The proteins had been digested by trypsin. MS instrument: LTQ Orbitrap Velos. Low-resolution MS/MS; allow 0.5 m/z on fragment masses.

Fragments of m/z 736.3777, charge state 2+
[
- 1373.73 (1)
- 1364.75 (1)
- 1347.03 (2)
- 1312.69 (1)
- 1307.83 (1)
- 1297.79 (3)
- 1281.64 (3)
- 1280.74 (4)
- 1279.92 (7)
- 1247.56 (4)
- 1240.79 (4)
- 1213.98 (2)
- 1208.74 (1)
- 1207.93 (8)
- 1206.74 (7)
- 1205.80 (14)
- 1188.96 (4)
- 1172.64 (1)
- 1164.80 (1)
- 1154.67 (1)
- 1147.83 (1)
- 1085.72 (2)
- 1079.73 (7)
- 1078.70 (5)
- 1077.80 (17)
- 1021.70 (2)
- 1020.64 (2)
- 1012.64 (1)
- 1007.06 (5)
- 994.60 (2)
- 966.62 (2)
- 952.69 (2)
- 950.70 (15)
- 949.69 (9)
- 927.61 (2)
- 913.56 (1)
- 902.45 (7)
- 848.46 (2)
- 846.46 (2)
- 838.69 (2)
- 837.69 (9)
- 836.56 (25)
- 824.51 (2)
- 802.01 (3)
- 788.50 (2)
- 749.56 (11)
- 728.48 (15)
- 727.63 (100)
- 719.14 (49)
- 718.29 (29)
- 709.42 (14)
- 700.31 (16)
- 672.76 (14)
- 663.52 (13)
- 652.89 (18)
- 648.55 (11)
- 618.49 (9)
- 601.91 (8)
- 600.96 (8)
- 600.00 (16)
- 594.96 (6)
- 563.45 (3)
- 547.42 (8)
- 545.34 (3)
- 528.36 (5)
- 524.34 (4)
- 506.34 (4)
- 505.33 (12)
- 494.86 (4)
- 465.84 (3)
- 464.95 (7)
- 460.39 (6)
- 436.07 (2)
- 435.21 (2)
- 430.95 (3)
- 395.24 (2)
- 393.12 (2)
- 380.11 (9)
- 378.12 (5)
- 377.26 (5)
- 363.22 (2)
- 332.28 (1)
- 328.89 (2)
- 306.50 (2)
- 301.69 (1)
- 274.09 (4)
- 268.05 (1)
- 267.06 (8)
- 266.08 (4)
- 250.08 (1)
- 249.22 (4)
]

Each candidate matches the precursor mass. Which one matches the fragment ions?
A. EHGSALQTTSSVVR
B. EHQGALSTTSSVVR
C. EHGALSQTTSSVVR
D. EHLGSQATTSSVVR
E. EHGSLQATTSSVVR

B, which is EHQGALSTTSSVVR. b and y ion matches: 13 for A, 17 for B, 15 for C, 14 for D and 13 for E.

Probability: 0.99
Assigned peaks:
ion	m/z
prec-H2O++	727.63
y8	836.56
y11	1077.80
b12++	600.00
y12	1205.80
b5-H2O	505.33
y7	749.56
y6	648.55
b6-H2O	618.49
y9	949.69
y8 iso1	837.69
y5	547.42
b2	267.06
y12 iso1	1206.74
y4	460.39
y11 iso1	1078.70
b3-H2O	377.26
b2-H2O	249.22
b13	1297.79
b10-H2O	994.60
b3	395.24
b4-NH3	435.21
b8	824.51
b10	1012.64